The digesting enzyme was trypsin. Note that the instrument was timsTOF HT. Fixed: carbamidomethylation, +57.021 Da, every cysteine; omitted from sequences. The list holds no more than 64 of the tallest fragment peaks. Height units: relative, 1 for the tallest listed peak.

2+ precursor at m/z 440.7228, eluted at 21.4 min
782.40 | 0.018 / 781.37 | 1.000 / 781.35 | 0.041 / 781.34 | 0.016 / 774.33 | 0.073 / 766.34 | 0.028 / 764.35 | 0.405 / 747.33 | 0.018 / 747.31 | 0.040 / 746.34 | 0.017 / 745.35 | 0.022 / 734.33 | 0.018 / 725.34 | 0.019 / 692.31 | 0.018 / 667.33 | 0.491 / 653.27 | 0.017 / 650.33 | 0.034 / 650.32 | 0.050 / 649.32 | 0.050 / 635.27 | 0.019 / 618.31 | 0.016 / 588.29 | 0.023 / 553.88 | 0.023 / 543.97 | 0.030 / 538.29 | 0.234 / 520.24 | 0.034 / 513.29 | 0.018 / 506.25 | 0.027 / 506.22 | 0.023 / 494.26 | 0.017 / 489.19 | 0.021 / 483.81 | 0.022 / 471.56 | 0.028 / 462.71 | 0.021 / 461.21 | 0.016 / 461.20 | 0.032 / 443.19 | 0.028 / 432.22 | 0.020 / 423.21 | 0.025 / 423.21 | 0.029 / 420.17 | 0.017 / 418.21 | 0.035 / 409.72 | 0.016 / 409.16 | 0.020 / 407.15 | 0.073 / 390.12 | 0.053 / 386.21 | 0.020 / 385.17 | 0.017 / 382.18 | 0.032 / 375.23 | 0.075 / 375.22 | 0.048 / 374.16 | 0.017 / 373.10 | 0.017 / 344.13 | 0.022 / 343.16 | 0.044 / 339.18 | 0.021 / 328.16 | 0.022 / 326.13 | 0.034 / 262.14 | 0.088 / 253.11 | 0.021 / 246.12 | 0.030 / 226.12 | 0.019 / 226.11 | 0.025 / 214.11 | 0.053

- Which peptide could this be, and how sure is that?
  * VNEYLDK, confident, 99%

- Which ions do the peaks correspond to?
  781.37: y6 | 667.33: y5 | 764.35: y6-NH3 | 538.29: y4 | 262.14: y2 | 375.23: y3 | 407.15: NEY internal | 649.32: y5-H2O | 343.16: b3 | 520.24: NEYL internal | 326.13: b3-NH3 | 382.18: y6-H2O^2 | 506.22: b4 | 489.19: b4-NH3 | 734.33: b6